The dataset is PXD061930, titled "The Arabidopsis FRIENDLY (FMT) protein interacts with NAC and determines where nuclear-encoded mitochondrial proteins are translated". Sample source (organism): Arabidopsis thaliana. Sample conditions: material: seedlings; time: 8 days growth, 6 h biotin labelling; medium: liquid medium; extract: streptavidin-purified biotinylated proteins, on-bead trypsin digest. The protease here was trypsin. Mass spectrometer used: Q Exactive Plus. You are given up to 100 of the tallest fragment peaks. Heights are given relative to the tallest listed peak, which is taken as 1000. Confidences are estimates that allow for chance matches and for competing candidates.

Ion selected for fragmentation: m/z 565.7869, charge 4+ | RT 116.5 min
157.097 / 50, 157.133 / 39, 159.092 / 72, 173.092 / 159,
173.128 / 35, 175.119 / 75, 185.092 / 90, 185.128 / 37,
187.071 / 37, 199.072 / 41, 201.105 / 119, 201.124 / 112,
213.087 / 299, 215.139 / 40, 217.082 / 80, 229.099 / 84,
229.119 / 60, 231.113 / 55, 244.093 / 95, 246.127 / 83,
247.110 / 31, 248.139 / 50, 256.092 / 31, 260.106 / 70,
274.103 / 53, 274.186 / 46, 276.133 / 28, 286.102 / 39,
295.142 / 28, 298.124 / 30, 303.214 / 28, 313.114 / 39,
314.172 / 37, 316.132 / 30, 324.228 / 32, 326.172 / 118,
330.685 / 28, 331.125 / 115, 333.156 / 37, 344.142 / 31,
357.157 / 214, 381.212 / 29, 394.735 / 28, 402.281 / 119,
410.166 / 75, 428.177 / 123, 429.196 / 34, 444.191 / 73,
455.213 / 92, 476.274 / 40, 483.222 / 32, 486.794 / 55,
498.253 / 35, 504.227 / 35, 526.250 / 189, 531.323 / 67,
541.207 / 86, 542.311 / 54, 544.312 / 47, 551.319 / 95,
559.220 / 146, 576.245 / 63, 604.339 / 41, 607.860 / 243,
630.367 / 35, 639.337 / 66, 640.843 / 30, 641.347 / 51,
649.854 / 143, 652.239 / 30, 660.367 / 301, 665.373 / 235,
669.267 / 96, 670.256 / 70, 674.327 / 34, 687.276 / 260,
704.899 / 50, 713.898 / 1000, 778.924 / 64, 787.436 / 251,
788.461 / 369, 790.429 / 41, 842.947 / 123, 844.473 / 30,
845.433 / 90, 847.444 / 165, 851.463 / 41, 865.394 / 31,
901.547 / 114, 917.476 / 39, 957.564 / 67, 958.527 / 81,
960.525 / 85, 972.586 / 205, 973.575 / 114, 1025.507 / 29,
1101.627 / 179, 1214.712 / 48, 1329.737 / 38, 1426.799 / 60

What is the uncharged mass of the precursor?
2259.118 Da, the result of (m/z minus 1.00728) times 4.

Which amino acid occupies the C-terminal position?
K = lysine.

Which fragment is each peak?
y2 +RK at 303.214 | y3 +V at 402.281 | y4 +E at 531.323 | y5 +E at 660.367 | y5(2+) at 330.685 | y6 +K at 788.461 | y6(2+) at 394.735 | y7 +I at 901.547 | y8 +A at 972.586 | y8(2+) at 486.794 | y9 +E at 1101.627 | y9(2+) at 551.319 | y10 +I at 1214.712 | y10(2+) at 607.860 | y11 +D at 1329.737 | y11(2+) at 665.373 | y12 +P at 1426.799 | y12(2+) at 713.898 | y12(3+) at 476.274 | y13(2+) +F at 787.436 | y14(2+) +Q at 851.463 | b3 +GGE at 244.093 | b4 +S at 331.125 | b5 +P at 428.177 | b6 +M at 559.220 | b7 +Q at 687.276 | y9-H2O(2+) at 542.311 | y12-H2O(2+) at 704.899 | y13-NH3(2+) at 778.924 | y14-NH3(2+) at 842.947 | b4-H2O at 313.114 | b5-H2O at 410.166 | b6-H2O at 541.207 | b7-H2O at 669.267 | b7-NH3 at 670.256 | internal-SP-CO at 157.097 | internal-AI-CO at 157.133 | internal-SP at 185.092 | internal-AI at 185.128 | internal-GE at 187.071 | internal-ES-H2O at 199.072 | internal-PM-CO at 201.105 | internal-DI-CO at 201.124 | internal-PD at 213.087 | internal-ES at 217.082 | internal-PM at 229.099 | internal-DI at 229.119 | internal-QF-CO at 248.139 | internal-GES-H2O at 256.092 | internal-MQ at 260.106 | internal-GES at 274.103 | internal-QF at 276.133 | internal-SPM-H2O at 298.124 | internal-IEA at 314.172 | internal-SPM at 316.132 | internal-PDI at 326.172 | internal-PMQ at 357.157 | internal-DIEA at 429.196 | internal-SPMQ at 444.191 | internal-PDIE at 455.213 | internal-PMQF at 504.227 | internal-PDIEA at 526.250 | internal-PDIEAI at 639.337

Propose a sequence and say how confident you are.
GGESPMQFPDIEAIKEEVRK (near certain)

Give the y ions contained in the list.
y2, y3, y4, y5, y6, y7, y8, y9, y10, y11, y12, y13 and y14.

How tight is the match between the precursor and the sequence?
Against the calculated m/z of 565.7874, the error is -0.9 ppm.

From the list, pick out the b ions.
b3, b4, b5, b6 and b7.

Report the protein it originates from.
Golgin candidate 6 (GC6, B0F9L4), residues 837 to 856; the same sequence is also encoded elsewhere (other genes: 2).